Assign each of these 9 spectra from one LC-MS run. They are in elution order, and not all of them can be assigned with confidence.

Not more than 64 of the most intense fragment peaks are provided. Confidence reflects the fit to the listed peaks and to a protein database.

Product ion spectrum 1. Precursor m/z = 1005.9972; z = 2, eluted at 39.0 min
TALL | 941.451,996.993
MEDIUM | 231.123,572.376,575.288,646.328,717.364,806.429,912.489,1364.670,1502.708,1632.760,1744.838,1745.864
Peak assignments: 941.451: y16++, 996.993: prec-NH3++, 1744.838: y15, 646.328: y6, 717.364: y7, 1364.670: b11, 1502.708: y13, 575.288: y5
Top hit: KHLEQC[+57.0215]QQQLAASNQAR at M+1
Match probability: 0.90
Close rivals: -
Calculated monoisotopic mass: 2008.9861 Da

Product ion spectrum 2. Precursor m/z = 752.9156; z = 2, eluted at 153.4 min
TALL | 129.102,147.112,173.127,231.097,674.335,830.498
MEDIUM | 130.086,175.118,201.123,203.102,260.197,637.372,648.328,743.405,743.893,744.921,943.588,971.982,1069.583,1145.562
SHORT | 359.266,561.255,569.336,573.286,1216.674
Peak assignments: 129.102: y1-H2O, 830.498: y8, 147.112: y1, 674.335: b6, 231.097: b2, 943.588: y9, 260.197: y2, 743.893: prec-NH3++, 637.372: y12++, 130.086: y1-NH3, 203.102: a2, 743.405: prec-H2O++, 1145.562: b11, 359.266: y3, 573.286: b11++, 561.255: b5
Top hit: TESDKIGSVLDVIK at M+1
Match probability: 0.90
Close rivals: -
Calculated monoisotopic mass: 1502.8192 Da

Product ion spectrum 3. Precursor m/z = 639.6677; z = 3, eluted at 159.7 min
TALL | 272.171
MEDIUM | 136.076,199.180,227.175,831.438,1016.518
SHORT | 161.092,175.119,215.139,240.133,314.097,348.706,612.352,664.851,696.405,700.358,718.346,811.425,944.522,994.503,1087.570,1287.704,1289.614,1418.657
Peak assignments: 272.171: y2, 199.180: a2, 227.175: b2, 175.119: y1, 240.133: int(APA)
Top hit: LLEDSAPAAFFAAPKDPR at M+1
Match probability: 0.80
Close rivals: -

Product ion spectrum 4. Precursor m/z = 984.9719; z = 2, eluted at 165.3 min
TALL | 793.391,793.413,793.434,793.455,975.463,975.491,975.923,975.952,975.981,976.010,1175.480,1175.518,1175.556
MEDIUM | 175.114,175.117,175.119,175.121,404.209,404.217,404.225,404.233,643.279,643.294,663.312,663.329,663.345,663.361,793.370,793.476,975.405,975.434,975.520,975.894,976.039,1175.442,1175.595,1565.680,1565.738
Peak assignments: 975.952: prec-NH3++, 793.413: y7, 1175.518: b10, 975.463: prec-H2O++, 404.225: y4, 663.329: y11++, 175.119: y1, 663.312: y6-NH3, 643.279: b6
Top hit: HSVGFDRFNDLFESAAR at M+1
Match probability: 0.90
Close rivals: -
Calculated monoisotopic mass: 1966.9286 Da

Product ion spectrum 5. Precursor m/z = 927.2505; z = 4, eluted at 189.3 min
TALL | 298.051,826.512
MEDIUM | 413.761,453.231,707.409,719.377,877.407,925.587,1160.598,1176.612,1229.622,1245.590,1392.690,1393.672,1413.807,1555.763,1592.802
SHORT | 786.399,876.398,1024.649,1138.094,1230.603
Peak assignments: 826.512: y7, 1413.807: y12, 707.409: y12++, 925.587: y8, 453.231: b4-NH3, 413.761: y7++, 1024.649: y9
Top hit: QVIELVQSLNPRPGSQIESSEPEYVVPDVIVRK at M+1
Match probability: 0.55
Close rivals: -

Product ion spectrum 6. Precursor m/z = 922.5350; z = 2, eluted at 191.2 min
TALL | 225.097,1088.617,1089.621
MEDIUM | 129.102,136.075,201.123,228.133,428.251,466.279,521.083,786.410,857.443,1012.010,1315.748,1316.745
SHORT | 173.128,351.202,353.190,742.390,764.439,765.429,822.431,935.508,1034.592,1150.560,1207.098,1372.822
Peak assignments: 1089.621: y9 isotope, 1088.617: y9, 1316.745: y11 isotope, 201.123: b2, 1315.748: y11, 428.251: b4, 173.128: a2, 764.439: y6
Top hit: TVLNVNIPNLPLEHIR at M+2
Match probability: 0.90
Close rivals: -
Calculated monoisotopic mass: 1841.0523 Da

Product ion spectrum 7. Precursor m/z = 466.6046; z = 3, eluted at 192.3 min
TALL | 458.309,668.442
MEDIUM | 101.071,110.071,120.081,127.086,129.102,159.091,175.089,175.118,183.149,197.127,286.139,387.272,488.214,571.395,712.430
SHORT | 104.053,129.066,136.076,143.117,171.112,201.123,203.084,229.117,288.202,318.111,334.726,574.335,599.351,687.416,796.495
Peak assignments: 668.442: y6, 458.309: y4, 101.071: imm. Q, 175.089: a2, 488.214: b5, 571.395: y5, 175.118: y1, 286.139: int(DLG), 387.272: y3, 201.123: int(DL-CO), 334.726: y6++, 318.111: b3, 203.084: b2, 143.117: int(LG-CO), 171.112: int(LG), 104.053: imm. M, 796.495: y7, 229.117: int(DL), 288.202: y2
Top hit: AMDLGIQPLAVIR at M+1
Match probability: 0.50
Close rivals: AMDLGIQPLAVLR at M+1, 0.50

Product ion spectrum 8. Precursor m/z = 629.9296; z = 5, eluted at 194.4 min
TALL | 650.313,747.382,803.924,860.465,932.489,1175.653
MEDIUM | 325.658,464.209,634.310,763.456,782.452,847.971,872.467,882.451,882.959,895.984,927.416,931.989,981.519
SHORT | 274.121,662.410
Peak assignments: 650.313: y6, 932.489: b17++ isotope, 931.989: b17++, 981.519: b18++, 325.658: y6++, 882.959: b16++ isotope, 882.451: b16++, 464.209: y9++, 927.416: y9
Top hit: ALDKVEAQWDPRPSLGVVLAAGGYPGDYAK at M+2
Match probability: 0.60
Close rivals: -

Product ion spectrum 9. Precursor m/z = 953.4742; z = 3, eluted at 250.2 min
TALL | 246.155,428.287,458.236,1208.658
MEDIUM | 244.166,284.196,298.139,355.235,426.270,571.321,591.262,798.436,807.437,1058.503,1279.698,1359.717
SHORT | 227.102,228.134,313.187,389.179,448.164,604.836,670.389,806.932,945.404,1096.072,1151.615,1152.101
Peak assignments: 1208.658: y11, 246.155: y2, 458.236: y4, 571.321: y5, 798.436: y7, 1058.503: b10, 298.139: int(APE), 1279.698: y12, 591.262: int(PGYAMA), 355.235: int(LAGL), 313.187: int(AIQ), 227.102: int(PE), 670.389: y6, 604.836: y11++, 389.179: int(PGYA), 228.134: int(QV), 945.404: b9
Top hit: MNPETMLAGLPGYAMAPEAIQVLPDAR at M+2
Match probability: 0.90
Close rivals: -
Calculated monoisotopic mass: 2855.4020 Da

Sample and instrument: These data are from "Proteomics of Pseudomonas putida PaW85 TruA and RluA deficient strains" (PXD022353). The sample material stems from Pseudomonas putida KT2440. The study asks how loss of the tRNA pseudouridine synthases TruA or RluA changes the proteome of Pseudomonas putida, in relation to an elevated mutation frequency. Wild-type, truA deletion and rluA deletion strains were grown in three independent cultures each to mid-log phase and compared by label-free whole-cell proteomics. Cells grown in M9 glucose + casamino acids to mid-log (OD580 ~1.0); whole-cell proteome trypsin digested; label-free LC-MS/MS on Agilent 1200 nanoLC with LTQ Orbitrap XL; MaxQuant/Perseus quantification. Experimental condition: strain: PaW85 (KT2440 isogenic); material: whole cells; genotype: rluA deletion; medium: M9 glucose + casamino acids; time: mid-log phase. Protease used: trypsin. Tandem mass spectra were obtained on LTQ Orbitrap XL.